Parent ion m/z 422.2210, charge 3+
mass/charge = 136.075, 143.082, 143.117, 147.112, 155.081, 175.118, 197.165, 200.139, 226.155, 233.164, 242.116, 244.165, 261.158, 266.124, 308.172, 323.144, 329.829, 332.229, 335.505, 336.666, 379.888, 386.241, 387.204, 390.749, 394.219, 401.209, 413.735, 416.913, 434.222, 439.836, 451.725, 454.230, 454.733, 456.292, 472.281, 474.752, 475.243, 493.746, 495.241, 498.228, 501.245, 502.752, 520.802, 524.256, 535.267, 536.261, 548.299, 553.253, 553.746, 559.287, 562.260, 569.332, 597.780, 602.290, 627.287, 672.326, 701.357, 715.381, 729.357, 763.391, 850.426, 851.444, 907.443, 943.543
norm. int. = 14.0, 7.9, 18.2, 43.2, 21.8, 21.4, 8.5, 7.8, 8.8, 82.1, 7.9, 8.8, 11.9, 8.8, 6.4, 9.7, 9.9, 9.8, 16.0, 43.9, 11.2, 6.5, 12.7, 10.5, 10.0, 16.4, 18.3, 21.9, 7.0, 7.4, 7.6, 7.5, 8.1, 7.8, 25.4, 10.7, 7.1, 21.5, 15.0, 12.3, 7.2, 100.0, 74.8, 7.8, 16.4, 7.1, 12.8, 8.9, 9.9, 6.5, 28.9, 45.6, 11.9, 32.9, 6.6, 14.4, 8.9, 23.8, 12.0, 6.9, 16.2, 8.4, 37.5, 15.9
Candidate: FLPGSSQSEGKK 0.99
Elemental formula: C55H89N15O19 | Calculated monoisotopic mass: 1263.6459 Da | Precursor error: -3.7 ppm | Bond coverage: 8 of 11 | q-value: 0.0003 | Residues whose order the peaks leave open: S6-Q7, S8-E9, G10-K11
Annotation: 147.112 = y1, 233.164 = a2, 261.158 = b2, 332.229 = y3, 335.505 = y10^3, 454.230 = y9^2, 454.733 = y9^2 13C, 493.746 = y10-H2O^2, 502.752 = y10^2, 548.299 = y5, 559.287 = y11^2, 763.391 = y7, 850.426 = y8, 907.443 = y9

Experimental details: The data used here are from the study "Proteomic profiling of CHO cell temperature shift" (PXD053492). The material is from Cricetulus griseus. Sample conditions: strain: CHO-K1 (monoclonal antibody producing); material: cells; medium: SFM-II; treatment: temperature shift to 31 °C. Enzyme used for proteolysis: trypsin. Instrument: Orbitrap Eclipse, HCD.